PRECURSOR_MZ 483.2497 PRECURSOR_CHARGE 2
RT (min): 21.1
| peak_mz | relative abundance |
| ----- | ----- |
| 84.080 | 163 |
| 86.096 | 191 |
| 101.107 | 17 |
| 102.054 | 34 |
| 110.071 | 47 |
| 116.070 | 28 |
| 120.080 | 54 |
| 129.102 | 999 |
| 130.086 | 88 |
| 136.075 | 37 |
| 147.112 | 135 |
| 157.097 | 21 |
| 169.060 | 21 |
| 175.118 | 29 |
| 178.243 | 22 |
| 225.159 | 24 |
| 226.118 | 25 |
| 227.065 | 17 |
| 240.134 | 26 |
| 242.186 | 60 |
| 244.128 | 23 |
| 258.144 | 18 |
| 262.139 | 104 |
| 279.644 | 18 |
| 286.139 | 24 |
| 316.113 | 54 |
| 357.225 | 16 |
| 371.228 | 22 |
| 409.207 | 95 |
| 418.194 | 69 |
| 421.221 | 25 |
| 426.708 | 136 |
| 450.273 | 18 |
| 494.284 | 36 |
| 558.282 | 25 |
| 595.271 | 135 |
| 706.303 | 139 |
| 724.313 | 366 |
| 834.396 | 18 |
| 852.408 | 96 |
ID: LKEGEFDK (99%)
Chemical formula: C43H68N10O15
Calculated monoisotopic mass: 964.4866 Da
Share of listed intensity explained: 88%
Stretches of unproven order: G4-E5
Peak identities: 84.08 -> immonium K-NH3, 86.10 -> immonium L/I, 101.11 -> immonium K, 102.05 -> immonium E, 120.08 -> immonium F, 129.10 -> y1-H2O, 130.09 -> y1-NH3, 147.11 -> y1, 225.16 -> b2-NH3, 240.13 -> int(KE-H2O), 242.19 -> b2, 244.13 -> y2-H2O, 258.14 -> int(KE), 262.14 -> y2, 316.11 -> int(EGE), 371.23 -> b3, 409.21 -> y3, 418.19 -> y7-NH3(2+), 426.71 -> y7(2+), 595.27 -> y5, 706.30 -> y6-H2O, 724.31 -> y6, 834.40 -> y7-H2O, 852.41 -> y7

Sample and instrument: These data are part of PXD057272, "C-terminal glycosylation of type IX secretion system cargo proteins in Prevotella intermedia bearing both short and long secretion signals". Sample origin: Prevotella intermedia ATCC 25611 = DSM 20706. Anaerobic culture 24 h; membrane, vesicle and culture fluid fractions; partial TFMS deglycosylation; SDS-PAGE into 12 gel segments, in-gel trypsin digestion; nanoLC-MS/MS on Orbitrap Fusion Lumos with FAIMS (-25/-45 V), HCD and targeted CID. Sample conditions: strain: ATCC 25611; medium: brain-heart infusion and tryptic soy broth with hemin, vitamin K and cysteine; time: 24 h growth. The peptides result from digestion with trypsin. Measured on Orbitrap Fusion Lumos.